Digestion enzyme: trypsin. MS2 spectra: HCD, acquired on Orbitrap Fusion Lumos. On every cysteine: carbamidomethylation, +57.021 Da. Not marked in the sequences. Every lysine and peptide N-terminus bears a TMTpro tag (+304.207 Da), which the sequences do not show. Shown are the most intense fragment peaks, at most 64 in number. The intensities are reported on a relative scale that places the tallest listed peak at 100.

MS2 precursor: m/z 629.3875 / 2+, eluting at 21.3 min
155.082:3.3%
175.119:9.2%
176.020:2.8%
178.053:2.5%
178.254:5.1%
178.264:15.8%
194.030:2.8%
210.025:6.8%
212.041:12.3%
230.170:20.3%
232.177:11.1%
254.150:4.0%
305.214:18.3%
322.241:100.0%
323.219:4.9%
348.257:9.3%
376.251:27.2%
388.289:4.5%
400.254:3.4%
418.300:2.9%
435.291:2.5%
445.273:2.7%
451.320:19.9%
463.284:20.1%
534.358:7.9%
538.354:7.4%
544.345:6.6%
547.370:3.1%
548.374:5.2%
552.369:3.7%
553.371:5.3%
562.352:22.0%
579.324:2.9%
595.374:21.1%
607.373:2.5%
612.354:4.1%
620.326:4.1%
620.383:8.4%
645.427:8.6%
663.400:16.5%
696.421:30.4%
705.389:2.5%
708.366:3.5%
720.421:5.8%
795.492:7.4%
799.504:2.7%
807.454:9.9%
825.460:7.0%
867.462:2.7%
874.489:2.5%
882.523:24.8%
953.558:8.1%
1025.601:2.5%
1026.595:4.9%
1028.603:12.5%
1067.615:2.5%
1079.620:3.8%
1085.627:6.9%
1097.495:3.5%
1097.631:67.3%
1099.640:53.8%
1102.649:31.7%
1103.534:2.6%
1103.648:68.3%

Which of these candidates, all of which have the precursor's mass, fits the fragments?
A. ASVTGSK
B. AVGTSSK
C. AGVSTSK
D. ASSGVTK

It is A, ASVTGSK. Counting the matched b and y ions gives 12 for A, 6 for B, 6 for C and 7 for D.

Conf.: 0.99
Annotated peaks:
m/z 305.214: whole tag
m/z 348.257: a1
m/z 376.251: b1
m/z 435.291: a2
m/z 445.273: b2-H2O
m/z 451.320: y1
m/z 463.284: b2
m/z 534.358: a3
m/z 538.354: y2
m/z 544.345: b3-H2O
m/z 562.352: b3
m/z 595.374: y3
m/z 620.383: precursor-H2O++
m/z 663.400: b4
m/z 696.421: y4
m/z 720.421: b5
m/z 795.492: y5
m/z 807.454: b6
m/z 882.523: y6